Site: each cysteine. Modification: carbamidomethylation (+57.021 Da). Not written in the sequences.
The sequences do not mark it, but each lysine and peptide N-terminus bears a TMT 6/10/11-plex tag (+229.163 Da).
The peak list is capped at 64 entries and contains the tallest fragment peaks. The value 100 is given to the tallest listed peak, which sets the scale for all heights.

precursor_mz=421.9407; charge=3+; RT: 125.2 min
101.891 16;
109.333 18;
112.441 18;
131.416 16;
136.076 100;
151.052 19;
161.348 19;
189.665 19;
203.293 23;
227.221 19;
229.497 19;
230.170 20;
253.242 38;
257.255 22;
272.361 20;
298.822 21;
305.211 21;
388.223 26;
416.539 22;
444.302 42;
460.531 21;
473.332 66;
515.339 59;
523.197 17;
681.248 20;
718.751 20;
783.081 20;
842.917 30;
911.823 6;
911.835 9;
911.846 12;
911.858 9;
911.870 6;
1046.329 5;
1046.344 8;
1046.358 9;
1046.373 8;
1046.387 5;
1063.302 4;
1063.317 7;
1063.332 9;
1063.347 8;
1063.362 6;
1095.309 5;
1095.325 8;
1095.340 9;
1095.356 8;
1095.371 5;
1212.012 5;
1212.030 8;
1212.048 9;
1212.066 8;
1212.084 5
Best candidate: LTALYPK, 70%
Neutral mass: 1262.800 Da
Ion assignments: {"136.076": "Imm-Y", "230.170": "cleaved tag", "444.302": "b2+", "473.332": "y2+", "515.339": "b3+"}

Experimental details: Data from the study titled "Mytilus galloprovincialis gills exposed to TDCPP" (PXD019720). Source organism: Mytilus galloprovincialis. Conditions of this sample: run type: fraction series; material: gills; mixed conditions: control, solvent control (acetone) and TDCPP 10 µg/L at 7 and 28 days; extract: high pH reversed-phase peptide fraction; fraction: fraction 8. Enzyme used for proteolysis: trypsin. MS used: LTQ Orbitrap Elite.